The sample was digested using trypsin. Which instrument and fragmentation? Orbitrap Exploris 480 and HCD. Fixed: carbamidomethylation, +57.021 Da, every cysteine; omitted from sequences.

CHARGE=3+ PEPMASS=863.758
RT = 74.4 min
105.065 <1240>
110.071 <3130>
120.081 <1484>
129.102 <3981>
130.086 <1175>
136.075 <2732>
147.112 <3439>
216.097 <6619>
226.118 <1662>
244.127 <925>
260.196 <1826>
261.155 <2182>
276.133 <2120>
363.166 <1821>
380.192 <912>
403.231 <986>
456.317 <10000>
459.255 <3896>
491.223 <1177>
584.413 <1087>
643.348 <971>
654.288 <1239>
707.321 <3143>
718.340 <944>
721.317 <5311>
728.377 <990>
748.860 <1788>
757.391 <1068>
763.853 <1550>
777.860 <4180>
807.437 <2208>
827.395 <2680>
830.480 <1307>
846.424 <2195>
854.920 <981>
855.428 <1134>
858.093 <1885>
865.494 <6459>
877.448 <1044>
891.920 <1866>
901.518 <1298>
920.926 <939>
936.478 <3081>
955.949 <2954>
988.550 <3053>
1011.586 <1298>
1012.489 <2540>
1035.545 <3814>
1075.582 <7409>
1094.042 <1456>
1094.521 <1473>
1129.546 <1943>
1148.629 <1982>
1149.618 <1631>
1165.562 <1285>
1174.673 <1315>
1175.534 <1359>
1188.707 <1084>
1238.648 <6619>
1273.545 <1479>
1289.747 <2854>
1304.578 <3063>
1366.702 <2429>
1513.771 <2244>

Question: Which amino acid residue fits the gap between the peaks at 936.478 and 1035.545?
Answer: A difference of 99.067 is observed; it matches valine (V), residue mass 99.068.

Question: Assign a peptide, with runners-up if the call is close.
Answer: YEDGNRTPLEEHLVEGALYAANK [99%]

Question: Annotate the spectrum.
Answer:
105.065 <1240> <none>
110.071 <3130> <Imm-H>
120.081 <1484> <none>
129.102 <3981> <y1-H2O>
130.086 <1175> <y1-NH3>
136.075 <2732> <Imm-Y>
147.112 <3439> <y1>
216.097 <6619> <none>
226.118 <1662> <none>
244.127 <925> <y2-NH3>
260.196 <1826> <none>
261.155 <2182> <y2>
276.133 <2120> <none>
363.166 <1821> <none>
380.192 <912> <int(EHL)>
403.231 <986> <y4>
456.317 <10000> <none>
459.255 <3896> <none>
491.223 <1177> <none>
584.413 <1087> <none>
643.348 <971> <y12(2+)>
654.288 <1239> <none>
707.321 <3143> <none>
718.340 <944> <none>
721.317 <5311> <b12(2+)>
728.377 <990> <none>
748.860 <1788> <none>
757.391 <1068> <none>
763.853 <1550> <none>
777.860 <4180> <b13(2+)>
807.437 <2208> <y8>
827.395 <2680> <b14(2+)>
830.480 <1307> <none>
846.424 <2195> <none>
854.920 <981> <none>
855.428 <1134> <none>
858.093 <1885> <p-NH3(3+)>
865.494 <6459> <none>
877.448 <1044> <y16(2+)>
891.920 <1866> <b15(2+)>
901.518 <1298> <none>
920.926 <939> <none>
936.478 <3081> <y9>
955.949 <2954> <b17(2+)>
988.550 <3053> <none>
1011.586 <1298> <none>
1012.489 <2540> <b18(2+)>
1035.545 <3814> <y10>
1075.582 <7409> <none>
1094.042 <1456> <none>
1094.521 <1473> <none>
1129.546 <1943> <b20(2+)>
1148.629 <1982> <y11>
1149.618 <1631> <none>
1165.562 <1285> <none>
1174.673 <1315> <none>
1175.534 <1359> <b10>
1188.707 <1084> <none>
1238.648 <6619> <none>
1273.545 <1479> <none>
1289.747 <2854> <none>
1304.578 <3063> <b11>
1366.702 <2429> <none>
1513.771 <2244> <none>